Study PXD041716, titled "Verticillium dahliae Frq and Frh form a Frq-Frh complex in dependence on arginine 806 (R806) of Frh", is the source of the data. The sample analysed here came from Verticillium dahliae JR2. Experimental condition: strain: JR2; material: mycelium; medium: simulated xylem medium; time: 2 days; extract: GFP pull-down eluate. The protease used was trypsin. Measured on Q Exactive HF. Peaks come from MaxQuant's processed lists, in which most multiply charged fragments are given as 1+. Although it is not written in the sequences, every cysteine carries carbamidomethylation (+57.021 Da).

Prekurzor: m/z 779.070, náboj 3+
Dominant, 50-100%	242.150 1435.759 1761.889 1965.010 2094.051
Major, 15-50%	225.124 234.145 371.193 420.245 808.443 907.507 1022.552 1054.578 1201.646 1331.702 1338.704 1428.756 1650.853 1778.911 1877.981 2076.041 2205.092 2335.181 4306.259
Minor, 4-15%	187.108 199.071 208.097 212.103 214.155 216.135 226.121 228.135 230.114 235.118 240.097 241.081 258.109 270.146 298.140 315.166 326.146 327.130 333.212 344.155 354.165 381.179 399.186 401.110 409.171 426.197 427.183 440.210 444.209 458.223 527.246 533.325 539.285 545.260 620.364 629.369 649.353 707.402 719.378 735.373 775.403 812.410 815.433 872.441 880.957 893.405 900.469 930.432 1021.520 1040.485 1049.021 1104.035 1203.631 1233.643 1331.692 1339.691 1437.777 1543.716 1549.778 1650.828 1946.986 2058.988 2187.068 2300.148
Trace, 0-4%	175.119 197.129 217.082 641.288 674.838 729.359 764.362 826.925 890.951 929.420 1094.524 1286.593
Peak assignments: 234.145: y2+ +SK | 333.212: y3+ +V | 420.245: y4+ +S | 533.325: y5+ +I | 620.364: y6+ +S | 707.402: y7+ +S | 808.443: y8+ +T | 907.507: y9+ +V | 1054.578: y10+ +F | 1201.646: y11+ +F | 1338.704: y12+ +H | 1435.759: y13+ +P | 775.403: y14++ +N | 1650.853: y15+ +T | 1778.911: y16+ +Q | 1877.981: y17+ +V | 1965.010: y18+ +S | 2094.051: y19+ +E | 242.150: b2+ +LQ | 371.193: b3+ +E | 458.223: b4+ +S | 216.135: y2-H2O+ | 1761.889: y16-NH3+ | 880.957: y16-H2O++ | 1946.986: y18-H2O+ | 2076.041: y19-H2O+ | 2205.092: y20-NH3+ | 225.124: b2-NH3+ | 354.165: b3-NH3+ | 440.210: b4-H2O+ | 539.285: b5-H2O+ | 214.155: a2+ | 2335.181: parent+ | 187.108: internal SV | 199.071: internal ES-H2O | 212.103: internal NP | 217.082: internal ES | 228.135: internal VQ | 230.114: internal QT | 235.118: internal PH | 240.097: internal QE-H2O | 258.109: internal QE | 315.166: internal SVQ | 326.146: internal QTN-H2O | 344.155: internal QTN | 444.209: internal QESV
Best candidate: LQESVQTNPHFFVTSSISVSK
ID confidence: very high, 99%
Not ruled out: none
Cleavages seen: 18 of 20
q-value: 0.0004
Protein match: Acetyltransferase component of pyruvate dehydrogenase complex (BJF96_g5500, A0A366Q4P0)
Protein positions: 243-263